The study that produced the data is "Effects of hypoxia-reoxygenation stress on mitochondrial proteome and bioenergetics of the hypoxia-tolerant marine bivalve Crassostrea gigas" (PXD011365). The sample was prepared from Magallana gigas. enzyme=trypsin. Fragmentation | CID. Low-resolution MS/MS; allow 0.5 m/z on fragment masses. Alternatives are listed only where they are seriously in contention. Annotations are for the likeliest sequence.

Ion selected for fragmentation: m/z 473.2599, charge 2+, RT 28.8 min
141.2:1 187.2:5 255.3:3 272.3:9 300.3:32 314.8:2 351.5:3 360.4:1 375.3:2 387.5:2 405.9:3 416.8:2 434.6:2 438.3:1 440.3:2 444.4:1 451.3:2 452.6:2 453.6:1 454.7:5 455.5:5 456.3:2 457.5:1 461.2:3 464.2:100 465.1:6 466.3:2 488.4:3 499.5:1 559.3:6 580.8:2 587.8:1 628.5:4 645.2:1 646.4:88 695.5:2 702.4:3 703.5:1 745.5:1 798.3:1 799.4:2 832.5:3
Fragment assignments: 488.4 [y4]; 559.3 [y5]; 646.4 [y6]; 832.5 [y7]; 416.8 [y7++]; 300.3 [b2]; 387.5 [b3]; 628.5 [y6-H2O]; 272.3 [a2]; 464.2 [precursor-H2O++]
Matches: {"LWSAQNVK": "99%"}
Elemental formula: C43H68N12O12
Calculated monoisotopic mass: 944.5080 Da
Bonds covered: 4 of 7
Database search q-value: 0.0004